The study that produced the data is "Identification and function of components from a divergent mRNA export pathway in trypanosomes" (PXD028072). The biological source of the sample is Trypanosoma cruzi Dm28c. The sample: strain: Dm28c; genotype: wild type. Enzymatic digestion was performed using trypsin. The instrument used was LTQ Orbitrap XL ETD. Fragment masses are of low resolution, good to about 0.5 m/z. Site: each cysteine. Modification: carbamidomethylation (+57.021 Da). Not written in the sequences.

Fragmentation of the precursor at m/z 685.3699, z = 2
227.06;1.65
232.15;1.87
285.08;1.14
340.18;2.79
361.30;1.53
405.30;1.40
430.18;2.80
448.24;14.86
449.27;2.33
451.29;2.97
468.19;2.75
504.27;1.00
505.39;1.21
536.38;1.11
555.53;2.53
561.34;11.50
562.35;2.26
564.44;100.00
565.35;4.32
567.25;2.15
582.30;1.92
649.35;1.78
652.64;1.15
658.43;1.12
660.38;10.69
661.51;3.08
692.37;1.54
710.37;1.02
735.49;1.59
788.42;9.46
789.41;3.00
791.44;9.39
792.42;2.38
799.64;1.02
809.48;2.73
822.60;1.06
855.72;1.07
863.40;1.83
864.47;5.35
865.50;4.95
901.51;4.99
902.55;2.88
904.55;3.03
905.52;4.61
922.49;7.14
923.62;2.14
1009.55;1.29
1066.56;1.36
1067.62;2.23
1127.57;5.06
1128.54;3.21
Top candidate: ELPELQVLSEGR - 0.99
Modified residues: none; Monoisotopic mass: 1368.7249 Da; Error: +0.3 ppm; Share of listed intensity explained: 80%; Species: Trypanosoma cruzi
What each peak is: 232.15: y2+; 340.18: b3+; 430.18: y4-H2O+; 448.24: y4+; 449.27: y4+ iso1; 561.34: y5+; 562.35: y5+ iso1; 564.44: y10++; 660.38: y6+; 661.51: y6+ iso1; 692.37: b6-H2O+; 710.37: b6+; 788.42: y7+; 789.41: y7+ iso1; 791.44: b7-H2O+; 809.48: b7+; 901.51: y8+; 902.55: y8+ iso1; 904.55: b8-H2O+; 905.52: b8-NH3+; 922.49: b8+; 923.62: b8+ iso1; 1009.55: b9+; 1127.57: y10+; 1128.54: y10+ iso1